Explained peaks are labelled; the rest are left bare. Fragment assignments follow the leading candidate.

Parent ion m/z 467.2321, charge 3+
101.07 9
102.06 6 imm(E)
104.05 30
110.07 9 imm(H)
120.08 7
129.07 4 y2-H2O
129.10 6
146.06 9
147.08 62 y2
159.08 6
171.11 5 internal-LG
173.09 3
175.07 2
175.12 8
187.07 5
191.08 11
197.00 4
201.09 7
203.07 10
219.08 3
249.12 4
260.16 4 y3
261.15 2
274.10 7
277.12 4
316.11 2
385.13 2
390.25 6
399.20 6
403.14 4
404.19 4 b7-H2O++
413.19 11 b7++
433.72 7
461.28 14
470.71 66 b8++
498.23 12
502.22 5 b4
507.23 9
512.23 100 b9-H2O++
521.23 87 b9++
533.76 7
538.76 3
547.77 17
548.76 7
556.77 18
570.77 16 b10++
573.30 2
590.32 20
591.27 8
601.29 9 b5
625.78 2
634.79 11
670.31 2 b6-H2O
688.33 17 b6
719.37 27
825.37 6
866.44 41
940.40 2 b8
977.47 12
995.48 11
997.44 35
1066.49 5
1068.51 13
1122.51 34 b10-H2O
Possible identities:
1. RESEVSHDTVLGA: 0.99
Elemental formula: C57H94N18O23
Precursor mass error: +0.4 ppm
Backbone bonds with an ion: 8 of 12
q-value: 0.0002
Source protein: AMP-activated protein kinase glycogen-binding domain-containing protein (SMACR_07073, A0A8S8ZLW7)
Residues: 1095-1107
Taxon: Sordaria macrospora

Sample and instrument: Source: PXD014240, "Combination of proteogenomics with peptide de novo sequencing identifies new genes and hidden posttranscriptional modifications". The sample material stems from Sordaria macrospora. Conditions of this sample: strain: R19027 (wild type); genotype: wild type; genome: PRJNA391581; material: mycelium; time: 7 days; medium: BMM liquid medium; method: trypsin digestion, pH 8. Cleaved with trypsin.